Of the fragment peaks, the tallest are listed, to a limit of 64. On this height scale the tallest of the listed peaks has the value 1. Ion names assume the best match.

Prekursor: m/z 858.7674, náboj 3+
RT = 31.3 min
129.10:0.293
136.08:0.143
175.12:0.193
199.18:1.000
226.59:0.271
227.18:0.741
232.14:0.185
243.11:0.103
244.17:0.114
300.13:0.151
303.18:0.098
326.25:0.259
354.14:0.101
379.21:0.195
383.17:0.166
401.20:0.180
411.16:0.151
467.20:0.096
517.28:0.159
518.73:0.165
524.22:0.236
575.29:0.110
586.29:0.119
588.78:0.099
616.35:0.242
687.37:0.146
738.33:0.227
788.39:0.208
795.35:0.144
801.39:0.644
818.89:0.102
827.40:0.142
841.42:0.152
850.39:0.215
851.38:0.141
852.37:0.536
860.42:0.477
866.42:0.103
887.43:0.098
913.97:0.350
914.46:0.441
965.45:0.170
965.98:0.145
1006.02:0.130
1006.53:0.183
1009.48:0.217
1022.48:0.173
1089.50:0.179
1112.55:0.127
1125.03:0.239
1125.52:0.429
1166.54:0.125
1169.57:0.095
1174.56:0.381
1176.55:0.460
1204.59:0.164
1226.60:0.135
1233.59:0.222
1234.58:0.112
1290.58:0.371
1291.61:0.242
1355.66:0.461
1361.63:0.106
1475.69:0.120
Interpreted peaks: 175.12 y(1) | 575.29 y(5) | 801.39 y(7) | 401.20 y(7)++ | 914.46 y(8) | 1355.66 y(12) | 965.98 y(18)++ | 1009.48 y(19)++ | 1089.50 y(20)++ | 1125.03 y(21)++ | 1174.56 y(22)++ | 227.18 b(2) | 326.25 b(3) | 887.43 b(17)++ | 841.42 b(9)-H2O | 199.18 a(2)
Assignment: IIVAC[Carbamidomethyl]SSAGTMKPTQN[Deamidated]LPEGQQSR (prob. 60%); or IIVAC[Carbamidomethyl]SSAGTMKPTQ[Deamidated]NLPEGQQSR (prob. 25%)
Protein match: Rhodanese-like domain-containing protein 14, chloroplastic (At4g27700, Q94A65)
Taxon: Arabidopsis thaliana

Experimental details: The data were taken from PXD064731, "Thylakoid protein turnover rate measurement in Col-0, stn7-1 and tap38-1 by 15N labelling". Sampled organism(s): Arabidopsis thaliana. The sample: strain: Col-0; genotype: wild type; treatment: 15N metabolic labelling. Proteolysis: trypsin. Acquisition: HCD on Orbitrap Exploris 240.